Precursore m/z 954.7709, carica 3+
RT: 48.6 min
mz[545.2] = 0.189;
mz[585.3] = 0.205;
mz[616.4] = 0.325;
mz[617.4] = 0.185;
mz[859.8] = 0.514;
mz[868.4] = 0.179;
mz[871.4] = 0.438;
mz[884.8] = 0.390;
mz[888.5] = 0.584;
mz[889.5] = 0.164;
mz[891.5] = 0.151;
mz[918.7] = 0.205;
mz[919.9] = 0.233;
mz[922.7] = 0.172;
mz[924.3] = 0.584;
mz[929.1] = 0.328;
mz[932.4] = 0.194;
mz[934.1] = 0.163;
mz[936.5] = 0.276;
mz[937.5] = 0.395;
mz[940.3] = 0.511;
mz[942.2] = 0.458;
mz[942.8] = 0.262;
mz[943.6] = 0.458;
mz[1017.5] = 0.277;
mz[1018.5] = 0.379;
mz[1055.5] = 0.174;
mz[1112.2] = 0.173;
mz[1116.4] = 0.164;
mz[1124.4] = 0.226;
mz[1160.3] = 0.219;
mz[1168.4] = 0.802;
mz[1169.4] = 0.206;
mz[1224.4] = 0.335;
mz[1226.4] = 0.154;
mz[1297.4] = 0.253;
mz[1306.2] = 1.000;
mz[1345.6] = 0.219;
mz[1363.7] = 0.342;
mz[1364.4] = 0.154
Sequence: HDC(cam)DLLREQYEEEQESK(cam)AELQR, doubtful, 35%
Neutral mass: 2861.291 Da
Matched peaks:
mz[545.2] = 0.189 y4;
mz[585.3] = 0.205 ?;
mz[616.4] = 0.325 y5;
mz[617.4] = 0.185 ?;
mz[859.8] = 0.514 b13^2;
mz[868.4] = 0.179 ?;
mz[871.4] = 0.438 ?;
mz[884.8] = 0.390 ?;
mz[888.5] = 0.584 y7;
mz[889.5] = 0.164 y7 13C;
mz[891.5] = 0.151 ?;
mz[918.7] = 0.205 ?;
mz[919.9] = 0.233 ?;
mz[922.7] = 0.172 ?;
mz[924.3] = 0.584 ?;
mz[929.1] = 0.328 ?;
mz[932.4] = 0.194 ?;
mz[934.1] = 0.163 ?;
mz[936.5] = 0.276 ?;
mz[937.5] = 0.395 ?;
mz[940.3] = 0.511 ?;
mz[942.2] = 0.458 ?;
mz[942.8] = 0.262 ?;
mz[943.6] = 0.458 ?;
mz[1017.5] = 0.277 y8;
mz[1018.5] = 0.379 ?;
mz[1055.5] = 0.174 ?;
mz[1112.2] = 0.173 ?;
mz[1116.4] = 0.164 ?;
mz[1124.4] = 0.226 b17^2;
mz[1160.3] = 0.219 ?;
mz[1168.4] = 0.802 y18^2;
mz[1169.4] = 0.206 ?;
mz[1224.4] = 0.335 b19^2;
mz[1226.4] = 0.154 ?;
mz[1297.4] = 0.253 ?;
mz[1306.2] = 1.000 ?;
mz[1345.6] = 0.219 ?;
mz[1363.7] = 0.342 ?;
mz[1364.4] = 0.154 ?

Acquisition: Derived from Mus musculus. Recorded for this sample: strain: C57BL/6J; material: soleus muscle; treatment: hindlimb unloading. The sample was digested using trypsin. Spectrometer: LTQ Orbitrap Elite. Fragment tolerance: 0.5 m/z.